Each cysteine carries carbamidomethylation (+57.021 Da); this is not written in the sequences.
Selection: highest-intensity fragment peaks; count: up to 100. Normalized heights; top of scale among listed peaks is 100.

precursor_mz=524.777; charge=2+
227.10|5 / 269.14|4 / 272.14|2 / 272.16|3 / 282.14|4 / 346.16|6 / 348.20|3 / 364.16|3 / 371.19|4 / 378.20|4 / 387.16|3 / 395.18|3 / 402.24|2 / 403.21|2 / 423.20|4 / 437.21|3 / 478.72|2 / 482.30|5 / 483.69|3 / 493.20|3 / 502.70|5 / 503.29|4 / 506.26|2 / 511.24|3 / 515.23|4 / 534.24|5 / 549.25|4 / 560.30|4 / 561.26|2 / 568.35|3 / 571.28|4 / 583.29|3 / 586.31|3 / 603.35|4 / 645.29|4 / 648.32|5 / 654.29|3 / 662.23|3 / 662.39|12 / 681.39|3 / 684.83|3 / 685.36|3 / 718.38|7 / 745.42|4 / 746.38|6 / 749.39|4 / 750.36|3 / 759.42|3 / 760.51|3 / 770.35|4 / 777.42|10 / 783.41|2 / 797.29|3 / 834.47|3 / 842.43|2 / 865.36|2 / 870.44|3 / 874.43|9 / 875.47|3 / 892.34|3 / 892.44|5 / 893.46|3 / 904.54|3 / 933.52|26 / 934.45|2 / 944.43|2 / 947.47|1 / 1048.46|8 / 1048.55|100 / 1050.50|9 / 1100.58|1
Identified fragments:
ion	m/z
y3	402.24
y5	662.39
y6	777.42
y7	933.52
b2	272.14
b3	387.16
b4	534.24
b6	746.38
b7	874.43
y6-H2O	759.42
a6	718.38
prec	1048.55
Sequence: DRDFLVQR
Assignment confidence: 0.99
Alternative assignments: none in contention
Modifications: none
Chemical formula: C45H73N15O14
Calculated mass: 1047.5461 Da
Backbone bonds with an ion: 7 of 7
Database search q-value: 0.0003
Measured neutral mass: 1047.539 Da
Stretches of unproven order: none

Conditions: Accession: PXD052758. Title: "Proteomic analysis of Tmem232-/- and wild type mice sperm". Taxon: Mus musculus. Sample conditions: material: sperm from caudal epididymis; time: 8 weeks old; multiplexed genotypes: Tmem232 knockout and wild type. The protease used was trypsin. Spectra from timsTOF Pro. The software merged each recognised isotope cluster into one peak at charge 1.